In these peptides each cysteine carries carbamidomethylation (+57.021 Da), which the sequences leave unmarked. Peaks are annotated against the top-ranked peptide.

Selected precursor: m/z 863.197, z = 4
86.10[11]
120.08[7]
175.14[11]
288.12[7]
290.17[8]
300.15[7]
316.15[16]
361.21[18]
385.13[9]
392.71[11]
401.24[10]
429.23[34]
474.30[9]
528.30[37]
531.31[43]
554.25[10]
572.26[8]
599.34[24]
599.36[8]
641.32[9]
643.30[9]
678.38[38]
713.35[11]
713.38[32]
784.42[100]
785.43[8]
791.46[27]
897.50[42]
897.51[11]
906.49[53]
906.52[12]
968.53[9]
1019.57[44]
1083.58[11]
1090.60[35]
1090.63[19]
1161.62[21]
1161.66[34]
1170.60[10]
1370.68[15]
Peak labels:
b8: 784.42
y8: 906.49
y9: 1019.57
y5: 531.31
b9: 897.50
y6: 678.38
b5: 528.30
y10: 1090.60
y11: 1161.66
b4: 429.23
b7: 713.38
y7: 791.46
b6: 599.34
y3: 361.21
b3: 316.15
b14: 1370.68
y1: 175.14
b11: 1083.58
Imm-L/I: 86.10
a4: 401.24
b12: 1170.60
b10: 968.53
y4: 474.30
y2: 290.17
Imm-F: 120.08
int IAD: 300.15
Proposed peptides:
#1 [+28.0313]-GTEIVANAIADSEAFSIAGGGDTLAAIDLFGIADK[+28.0313] (0.90)
Mods: dimethylation on the N-terminus and dimethylation on K35
Molecular formula: C153H245N37O53
Bonds covered: 22 of 34
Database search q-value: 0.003
Taxon: Escherichia coli
Neutral mass: 3448.759 Da

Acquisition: Sample organism: Escherichia coli. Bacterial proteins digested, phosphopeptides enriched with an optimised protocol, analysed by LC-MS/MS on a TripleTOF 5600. The sample: extract: phosphopeptide enrichment. Peptides were produced with trypsin as the protease. Source instrument: TripleTOF 5600.